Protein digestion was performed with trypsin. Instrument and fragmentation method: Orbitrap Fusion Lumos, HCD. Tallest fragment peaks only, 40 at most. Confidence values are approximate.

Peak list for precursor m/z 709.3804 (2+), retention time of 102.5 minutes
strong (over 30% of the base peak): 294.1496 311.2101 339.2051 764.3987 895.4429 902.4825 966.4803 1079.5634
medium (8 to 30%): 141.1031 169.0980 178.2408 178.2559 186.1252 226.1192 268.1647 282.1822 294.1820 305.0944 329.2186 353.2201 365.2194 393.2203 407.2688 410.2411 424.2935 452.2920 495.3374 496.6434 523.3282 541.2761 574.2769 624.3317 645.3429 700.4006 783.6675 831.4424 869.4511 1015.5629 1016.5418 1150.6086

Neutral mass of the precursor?
Neutral mass: 1416.746 Da; formula: (m/z − 1.00728) × 2.

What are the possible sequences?
  LGPALAMGNTVVM[+15.9949]K, 99%

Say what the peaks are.
y2 = 294.1496, y3 = 393.2203, y7 = 764.3987, y8 = 895.4429, y9 = 966.4803, y10 = 1079.5634, y11 = 1150.6086, y12²⁺ = 624.3317, b3 = 268.1647, b4 = 339.2051, b5 = 452.2920, b6 = 523.3282, y3-CH4SO = 329.2186, y7-CH4SO = 700.4006, y8-CH4SO = 831.4424, y9-CH4SO = 902.4825, y10-CH4SO = 1015.5629, a4 = 311.2101, a5 = 424.2935, int. PA-CO = 141.1031, int. PA = 169.0980, int. GPA = 226.1192, int. PAL = 282.1822, int. PALA = 353.2201

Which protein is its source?
Aldehyde dehydrogenase domain-containing protein (alh-1, Q20780), residues 189 to 202.

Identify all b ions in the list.
b3, b4, b5 and b6.